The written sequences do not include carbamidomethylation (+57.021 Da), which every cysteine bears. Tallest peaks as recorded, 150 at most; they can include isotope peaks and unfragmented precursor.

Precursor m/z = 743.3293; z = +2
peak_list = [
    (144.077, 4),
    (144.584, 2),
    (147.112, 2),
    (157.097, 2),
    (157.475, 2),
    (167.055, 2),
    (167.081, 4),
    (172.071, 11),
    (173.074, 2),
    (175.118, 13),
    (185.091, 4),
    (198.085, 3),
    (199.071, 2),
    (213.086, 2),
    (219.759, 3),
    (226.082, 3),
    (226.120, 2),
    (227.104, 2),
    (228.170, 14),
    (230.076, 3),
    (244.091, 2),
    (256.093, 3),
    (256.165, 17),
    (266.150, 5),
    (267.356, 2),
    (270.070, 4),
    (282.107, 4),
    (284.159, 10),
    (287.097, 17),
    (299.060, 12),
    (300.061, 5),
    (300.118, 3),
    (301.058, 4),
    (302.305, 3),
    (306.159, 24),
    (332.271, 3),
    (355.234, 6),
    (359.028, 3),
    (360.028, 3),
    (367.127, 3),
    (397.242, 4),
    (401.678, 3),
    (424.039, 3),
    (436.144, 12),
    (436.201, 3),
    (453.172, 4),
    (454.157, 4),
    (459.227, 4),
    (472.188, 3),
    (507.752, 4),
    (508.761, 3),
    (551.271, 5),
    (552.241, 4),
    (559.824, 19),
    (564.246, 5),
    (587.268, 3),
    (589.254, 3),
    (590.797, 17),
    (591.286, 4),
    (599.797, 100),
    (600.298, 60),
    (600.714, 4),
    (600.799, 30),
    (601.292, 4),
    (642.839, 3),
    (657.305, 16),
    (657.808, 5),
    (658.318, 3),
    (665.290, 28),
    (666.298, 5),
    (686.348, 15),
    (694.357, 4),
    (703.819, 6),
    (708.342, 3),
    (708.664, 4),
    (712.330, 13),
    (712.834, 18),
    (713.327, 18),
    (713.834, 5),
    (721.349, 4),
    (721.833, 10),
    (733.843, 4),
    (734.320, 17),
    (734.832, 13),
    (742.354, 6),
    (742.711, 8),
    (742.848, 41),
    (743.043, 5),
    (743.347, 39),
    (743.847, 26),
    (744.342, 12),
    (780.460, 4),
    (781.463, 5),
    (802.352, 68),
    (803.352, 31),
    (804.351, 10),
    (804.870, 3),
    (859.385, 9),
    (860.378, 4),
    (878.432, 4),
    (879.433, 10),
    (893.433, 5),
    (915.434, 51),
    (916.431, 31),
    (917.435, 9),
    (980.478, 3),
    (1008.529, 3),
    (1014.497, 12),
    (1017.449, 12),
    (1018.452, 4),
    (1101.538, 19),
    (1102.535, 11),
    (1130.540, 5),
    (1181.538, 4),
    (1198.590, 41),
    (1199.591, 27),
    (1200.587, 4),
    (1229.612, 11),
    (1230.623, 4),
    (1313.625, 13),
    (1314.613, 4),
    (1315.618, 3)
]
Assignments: 175.118: y1 | 306.159: y2 | 564.246: y4 | 665.290: y5 | 802.352: y6 | 401.678: y6(2+) | 915.434: y7 | 1014.497: y8 | 507.752: y8(2+) | 1101.538: y9 | 551.271: y9(2+) | 1198.590: y10 | 599.797: y10(2+) | 1313.625: y11 | 657.305: y11(2+) | 172.071: b1 | 287.097: b2 | 1181.538: y10-NH3 | 590.797: y10-H2O(2+) | 591.286: y10-NH3(2+) | 270.070: b2-NH3 | 367.127: b3-NH3 | 453.172: b4-H2O | 454.157: b4-NH3 | 552.241: b5-H2O | 144.077: a1 | 733.843: parent-H2O(2+) | 734.320: parent-NH3(2+) | 157.097: int PS-CO | 167.081: int PS-H2O | 185.091: int PS | 213.086: int DP | 266.150: int PSV-H2O | 282.107: int DPS-H2O | 284.159: int PSV | 300.118: int DPS | 397.242: int PSVL | 173.074: b1 isotope | 600.298: y10(2+) isotope | 600.799: y10(2+) 2nd isotope | 657.808: y11(2+) isotope | 666.298: y5 isotope | 803.352: y6 isotope | 804.351: y6 2nd isotope | 916.431: y7 isotope | 917.435: y7 2nd isotope | 1102.535: y9 isotope | 1199.591: y10 isotope | 1200.587: y10 2nd isotope
Candidate sequences:
#1 (carb)-QDPSVLHTEEMR isolated at M+1 - highly likely, 90%
Theoretical neutral mass: 1483.6725 Da; Bond coverage: 10 of 11; Residues the ladder does not order: none

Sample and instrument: Organism: Homo sapiens. Sample details: strain: NB4; material: cells; medium: RPMI-1640; method: label-free nanoLC-MS/MS, Q Exactive, Top10 HCD. Enzyme used for proteolysis: trypsin. Fragmentation by HCD.